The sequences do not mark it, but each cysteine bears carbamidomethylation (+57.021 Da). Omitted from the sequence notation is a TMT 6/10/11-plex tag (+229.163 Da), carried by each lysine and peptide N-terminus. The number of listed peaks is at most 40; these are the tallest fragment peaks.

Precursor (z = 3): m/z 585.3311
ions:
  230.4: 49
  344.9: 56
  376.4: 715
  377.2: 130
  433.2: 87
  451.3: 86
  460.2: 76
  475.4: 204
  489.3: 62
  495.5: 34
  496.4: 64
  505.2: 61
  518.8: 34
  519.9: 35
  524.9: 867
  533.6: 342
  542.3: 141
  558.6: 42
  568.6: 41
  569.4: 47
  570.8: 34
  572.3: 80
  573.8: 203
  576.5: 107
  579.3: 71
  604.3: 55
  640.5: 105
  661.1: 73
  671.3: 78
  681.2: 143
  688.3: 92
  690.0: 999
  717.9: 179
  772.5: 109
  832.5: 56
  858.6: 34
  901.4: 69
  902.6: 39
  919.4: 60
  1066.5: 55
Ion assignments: 376.4 is y1 +K, 475.4 is y2 +V, 688.3 is y4 +VN, 344.9 is y4^2, 832.5 is b6, 919.4 is b7 +S, 460.2 is b7^2, 1066.5 is b8 +F, 533.6 is b8^2, 640.5 is b10^2 +VN, 690.0 is b11^2 +V, 901.4 is b7-H2O, 451.3 is b7-H2O^2, 524.9 is b8-H2O^2, 681.2 is b11-H2O^2, 377.2 is y1 isotope, 902.6 is b7-H2O isotope
Putative peptide: DVTSAESFVNVK (very high, 99%)
Modified residues: only the fixed ones | Precursor error: +2.9 ppm | Intensity explained: 70% | Bonds covered: 5 of 11 | From protein: Ras-related protein Rab-35 (RAB35, Q15286) | Location: 89-100 | Species: Homo sapiens | Specificity: one end was not made by the enzyme

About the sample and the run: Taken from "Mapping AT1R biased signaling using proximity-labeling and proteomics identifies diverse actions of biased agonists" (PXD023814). Source organism: Homo sapiens. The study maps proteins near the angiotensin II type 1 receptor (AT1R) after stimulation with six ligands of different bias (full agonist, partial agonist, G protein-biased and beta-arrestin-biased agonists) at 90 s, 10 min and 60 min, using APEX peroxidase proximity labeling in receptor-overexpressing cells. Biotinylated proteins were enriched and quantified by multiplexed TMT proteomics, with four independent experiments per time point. Sample conditions: material: cells (streptavidin-enriched proximity-labeled proteins); genotype: doxycycline-inducible AT1R-APEX overexpression; extract: biotin-streptavidin enrichment; method: TMT multiplexed labeling, Orbitrap. Protease: trypsin. Fragment ions were generated by CID. Fragment masses are of low resolution, good to about 0.5 m/z.